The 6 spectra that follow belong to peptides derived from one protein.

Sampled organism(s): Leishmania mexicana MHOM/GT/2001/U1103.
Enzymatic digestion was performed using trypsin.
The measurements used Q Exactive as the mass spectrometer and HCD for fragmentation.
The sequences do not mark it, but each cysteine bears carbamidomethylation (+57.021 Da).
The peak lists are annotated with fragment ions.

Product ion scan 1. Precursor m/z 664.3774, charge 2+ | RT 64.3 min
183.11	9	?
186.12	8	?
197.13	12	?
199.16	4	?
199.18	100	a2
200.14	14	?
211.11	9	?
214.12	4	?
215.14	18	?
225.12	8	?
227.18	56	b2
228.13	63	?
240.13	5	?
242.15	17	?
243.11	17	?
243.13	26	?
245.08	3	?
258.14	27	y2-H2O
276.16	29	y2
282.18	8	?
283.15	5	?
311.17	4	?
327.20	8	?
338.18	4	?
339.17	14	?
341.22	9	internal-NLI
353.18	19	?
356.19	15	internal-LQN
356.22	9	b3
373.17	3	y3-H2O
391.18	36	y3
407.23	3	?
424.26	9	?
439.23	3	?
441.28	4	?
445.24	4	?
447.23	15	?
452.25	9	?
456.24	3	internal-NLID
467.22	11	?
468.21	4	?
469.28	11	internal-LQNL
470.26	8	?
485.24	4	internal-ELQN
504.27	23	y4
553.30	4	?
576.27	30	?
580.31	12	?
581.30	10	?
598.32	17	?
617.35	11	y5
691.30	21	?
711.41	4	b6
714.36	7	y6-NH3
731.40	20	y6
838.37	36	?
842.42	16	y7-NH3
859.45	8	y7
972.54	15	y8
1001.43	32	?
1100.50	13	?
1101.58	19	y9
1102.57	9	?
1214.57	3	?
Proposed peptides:
1. ILELQNLIDEK (confidence 99%)
Apparently also in the isolation window: INVYFDESAGGR (2+), giving b2 228.13; b3 327.20; y5 447.23; y6 576.27; y7 691.30; y8 838.37; y9 1001.43; y10 1100.50

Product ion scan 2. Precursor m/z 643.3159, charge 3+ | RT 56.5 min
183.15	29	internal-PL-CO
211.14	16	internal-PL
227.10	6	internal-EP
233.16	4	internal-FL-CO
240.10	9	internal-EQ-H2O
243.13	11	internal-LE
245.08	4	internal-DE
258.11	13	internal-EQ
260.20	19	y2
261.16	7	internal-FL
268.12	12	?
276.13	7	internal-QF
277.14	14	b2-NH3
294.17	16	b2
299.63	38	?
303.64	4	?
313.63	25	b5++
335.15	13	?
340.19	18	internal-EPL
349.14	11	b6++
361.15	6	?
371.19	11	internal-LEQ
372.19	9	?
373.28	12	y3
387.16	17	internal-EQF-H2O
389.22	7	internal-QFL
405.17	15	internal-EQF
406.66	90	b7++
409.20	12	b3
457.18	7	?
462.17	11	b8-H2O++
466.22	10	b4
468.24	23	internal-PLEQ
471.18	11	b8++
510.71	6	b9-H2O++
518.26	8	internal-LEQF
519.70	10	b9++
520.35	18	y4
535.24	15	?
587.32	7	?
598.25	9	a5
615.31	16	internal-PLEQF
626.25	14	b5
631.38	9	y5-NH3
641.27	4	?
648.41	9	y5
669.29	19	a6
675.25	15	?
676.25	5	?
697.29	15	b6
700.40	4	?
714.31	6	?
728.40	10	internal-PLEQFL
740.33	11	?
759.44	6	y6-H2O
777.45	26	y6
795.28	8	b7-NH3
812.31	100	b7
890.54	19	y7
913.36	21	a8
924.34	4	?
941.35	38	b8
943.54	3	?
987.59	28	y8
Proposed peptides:
1. HRDGCADEPLEQFLLK (confidence 99%)

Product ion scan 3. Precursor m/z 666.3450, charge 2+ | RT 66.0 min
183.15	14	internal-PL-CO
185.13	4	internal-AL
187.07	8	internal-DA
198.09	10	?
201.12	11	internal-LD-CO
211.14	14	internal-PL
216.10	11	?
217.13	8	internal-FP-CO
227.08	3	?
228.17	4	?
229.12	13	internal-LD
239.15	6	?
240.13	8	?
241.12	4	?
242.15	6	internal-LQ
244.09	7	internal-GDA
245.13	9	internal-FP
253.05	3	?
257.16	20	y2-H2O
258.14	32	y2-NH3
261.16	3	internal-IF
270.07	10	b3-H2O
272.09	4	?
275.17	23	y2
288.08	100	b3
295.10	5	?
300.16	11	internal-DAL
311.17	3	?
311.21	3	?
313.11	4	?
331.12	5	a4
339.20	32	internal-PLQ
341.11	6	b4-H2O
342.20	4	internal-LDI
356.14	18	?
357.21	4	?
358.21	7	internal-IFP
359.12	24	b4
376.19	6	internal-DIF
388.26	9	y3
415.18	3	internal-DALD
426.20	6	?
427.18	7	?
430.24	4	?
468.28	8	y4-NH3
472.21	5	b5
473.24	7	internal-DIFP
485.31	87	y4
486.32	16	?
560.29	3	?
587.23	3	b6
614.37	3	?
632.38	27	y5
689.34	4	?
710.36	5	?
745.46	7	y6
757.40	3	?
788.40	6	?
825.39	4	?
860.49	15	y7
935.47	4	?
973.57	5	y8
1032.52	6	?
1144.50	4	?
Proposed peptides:
1. DGDALDIFPLQK (confidence 99%)

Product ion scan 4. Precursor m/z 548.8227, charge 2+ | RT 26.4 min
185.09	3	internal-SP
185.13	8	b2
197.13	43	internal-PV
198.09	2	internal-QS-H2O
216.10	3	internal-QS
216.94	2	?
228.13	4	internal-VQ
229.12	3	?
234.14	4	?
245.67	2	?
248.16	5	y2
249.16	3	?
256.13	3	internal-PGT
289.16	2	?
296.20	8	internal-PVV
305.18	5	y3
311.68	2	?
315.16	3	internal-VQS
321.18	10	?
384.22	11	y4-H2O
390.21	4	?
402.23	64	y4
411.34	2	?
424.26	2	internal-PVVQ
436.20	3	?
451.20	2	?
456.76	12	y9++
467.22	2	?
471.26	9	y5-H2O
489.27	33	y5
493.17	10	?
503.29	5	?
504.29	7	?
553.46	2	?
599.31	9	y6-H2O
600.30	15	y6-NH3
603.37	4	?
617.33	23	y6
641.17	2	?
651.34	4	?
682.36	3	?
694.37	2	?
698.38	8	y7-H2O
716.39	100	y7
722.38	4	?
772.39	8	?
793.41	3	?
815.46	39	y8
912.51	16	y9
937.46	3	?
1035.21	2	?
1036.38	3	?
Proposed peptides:
1. IAPVVQSPGTK (confidence 99%)

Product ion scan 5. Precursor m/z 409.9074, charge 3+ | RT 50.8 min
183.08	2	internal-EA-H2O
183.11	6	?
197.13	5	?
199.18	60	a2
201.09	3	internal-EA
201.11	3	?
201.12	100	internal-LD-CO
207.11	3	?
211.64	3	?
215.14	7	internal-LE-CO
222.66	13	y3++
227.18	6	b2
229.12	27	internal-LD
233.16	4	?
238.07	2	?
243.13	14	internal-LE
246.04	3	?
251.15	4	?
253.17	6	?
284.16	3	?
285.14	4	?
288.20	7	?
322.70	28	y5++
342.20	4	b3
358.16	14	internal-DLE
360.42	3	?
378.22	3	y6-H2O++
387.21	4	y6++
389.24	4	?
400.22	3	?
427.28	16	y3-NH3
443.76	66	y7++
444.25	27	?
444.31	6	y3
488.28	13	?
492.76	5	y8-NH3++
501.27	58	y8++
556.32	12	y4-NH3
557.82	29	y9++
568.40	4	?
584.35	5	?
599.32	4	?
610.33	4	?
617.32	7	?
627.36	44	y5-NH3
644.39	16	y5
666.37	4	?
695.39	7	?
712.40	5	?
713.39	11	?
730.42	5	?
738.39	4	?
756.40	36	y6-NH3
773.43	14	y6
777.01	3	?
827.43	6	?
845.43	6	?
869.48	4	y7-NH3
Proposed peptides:
1. LLDLEAELRR (confidence 99%)

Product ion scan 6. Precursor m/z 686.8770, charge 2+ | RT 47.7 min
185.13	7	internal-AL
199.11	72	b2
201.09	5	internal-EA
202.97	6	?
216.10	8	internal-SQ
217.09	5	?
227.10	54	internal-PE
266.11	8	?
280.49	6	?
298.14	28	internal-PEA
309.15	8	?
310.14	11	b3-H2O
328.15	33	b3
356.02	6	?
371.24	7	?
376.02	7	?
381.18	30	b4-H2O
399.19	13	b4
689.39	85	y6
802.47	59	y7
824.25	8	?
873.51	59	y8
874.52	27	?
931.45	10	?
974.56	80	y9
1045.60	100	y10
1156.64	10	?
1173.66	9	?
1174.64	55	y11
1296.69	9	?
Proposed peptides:
1. TPEATALSQLSVR (confidence 99%)

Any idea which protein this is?
C2 domain-containing protein (LMXM_33_2540, E9B545).

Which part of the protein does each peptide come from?
DGDALDIFPLQK (72-83), HRDGCADEPLEQFLLK (205-220), ILELQNLIDEK (351-361), LLDLEAELRR (426-435), TPEATALSQLSVR (670-682), IAPVVQSPGTK (797-807).

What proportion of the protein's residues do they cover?
73 of 869 amino acid residues (8%).